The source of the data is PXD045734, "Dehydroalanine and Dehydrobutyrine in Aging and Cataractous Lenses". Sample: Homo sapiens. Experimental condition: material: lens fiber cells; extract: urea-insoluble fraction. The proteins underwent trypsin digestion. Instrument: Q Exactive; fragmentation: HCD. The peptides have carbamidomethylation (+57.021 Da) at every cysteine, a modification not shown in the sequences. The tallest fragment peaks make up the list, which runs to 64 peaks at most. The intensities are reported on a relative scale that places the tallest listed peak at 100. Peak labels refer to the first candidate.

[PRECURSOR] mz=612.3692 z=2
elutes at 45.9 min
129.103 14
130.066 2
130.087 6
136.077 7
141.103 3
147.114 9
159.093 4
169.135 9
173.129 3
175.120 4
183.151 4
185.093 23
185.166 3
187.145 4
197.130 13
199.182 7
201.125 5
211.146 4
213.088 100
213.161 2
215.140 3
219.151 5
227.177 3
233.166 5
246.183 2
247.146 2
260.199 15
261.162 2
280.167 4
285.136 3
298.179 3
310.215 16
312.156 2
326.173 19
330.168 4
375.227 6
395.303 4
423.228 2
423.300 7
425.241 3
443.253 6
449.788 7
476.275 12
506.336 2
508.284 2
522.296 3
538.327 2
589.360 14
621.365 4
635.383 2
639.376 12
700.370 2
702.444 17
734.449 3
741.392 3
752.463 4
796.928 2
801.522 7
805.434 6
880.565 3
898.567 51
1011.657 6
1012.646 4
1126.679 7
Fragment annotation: 147.114 = y(1) +K, 260.199 = y(2) +L, 375.227 = y(3) +D, 476.275 = y(4) +T, 589.360 = y(5) +L, 702.444 = y(6) +L, 801.522 = y(7) +V, 898.567 = y(8) +P, 449.788 = y(8)^2, 1011.657 = y(9) +L, 1126.679 = y(10) +D, 213.088 = b(2) +PD, 326.173 = b(3) +L, 423.228 = b(4) +P, 522.296 = b(5) +V, 635.383 = b(6) +L, 129.103 = y(1)-18, 130.087 = y(1)-17, 880.565 = y(8)-18, 185.093 = a(2), 298.179 = a(3), 169.135 = internal PV-28, 183.151 = internal LP-28, 185.166 = internal VL-28, 187.145 = internal LT-28, 197.130 = internal PV, 199.182 = internal LL-28, 211.146 = internal LP, 213.161 = internal VL, 215.140 = internal LT, 227.177 = internal LL, 310.215 = internal LPV, 312.156 = internal LTD-18, 330.168 = internal LTD, 423.300 = internal LPVL, 425.241 = internal DLPV, 443.253 = internal LLTD, 639.376 = internal PVLLTD
Suggested sequence: PDLPVLLTDLK (confidence 99%)
PTMs: none; Calculated monoisotopic mass: 1222.7173 Da; Error: +5.4 ppm; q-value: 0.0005; Protein: Aldehyde dehydrogenase 1A1 (ALDH1A1, P00352); Measured neutral mass: 1222.724 Da; Cleavage: one end was not made by the enzyme; Residues the ladder does not order: none